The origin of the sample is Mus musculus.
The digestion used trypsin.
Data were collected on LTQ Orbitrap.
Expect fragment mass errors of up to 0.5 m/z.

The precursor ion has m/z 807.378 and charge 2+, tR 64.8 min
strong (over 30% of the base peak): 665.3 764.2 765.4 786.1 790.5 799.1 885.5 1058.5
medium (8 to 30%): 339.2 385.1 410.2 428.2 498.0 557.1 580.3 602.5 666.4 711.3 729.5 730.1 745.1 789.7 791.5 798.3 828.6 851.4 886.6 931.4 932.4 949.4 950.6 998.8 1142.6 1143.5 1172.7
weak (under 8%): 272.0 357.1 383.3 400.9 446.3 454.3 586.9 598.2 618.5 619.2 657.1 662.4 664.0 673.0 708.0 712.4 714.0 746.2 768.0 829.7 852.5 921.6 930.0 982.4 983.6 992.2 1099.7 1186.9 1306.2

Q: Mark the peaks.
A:
y3 +DSR[Label:13C(6)] 383.3
y6 +PGQ 665.3
y7 +W 851.4
y8 +M 982.4
y9 +C[Carbamidomethyl] 1142.6
y13²⁺ 764.2
b8 949.4
b5-H2O 454.3
b8-H2O 931.4
prec-H2O²⁺ 798.3
y6+i 666.4
y7+i 852.5
b8+i 950.6
y9+i 1143.5

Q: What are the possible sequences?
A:
  SLTAVC[Carbamidomethyl]MWPGQDSR[Label:13C(6)]: near certain

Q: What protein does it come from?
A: Equilibrative nucleoside transporter 1 (Slc29a1, Q9JIM1), residues 346 to 359.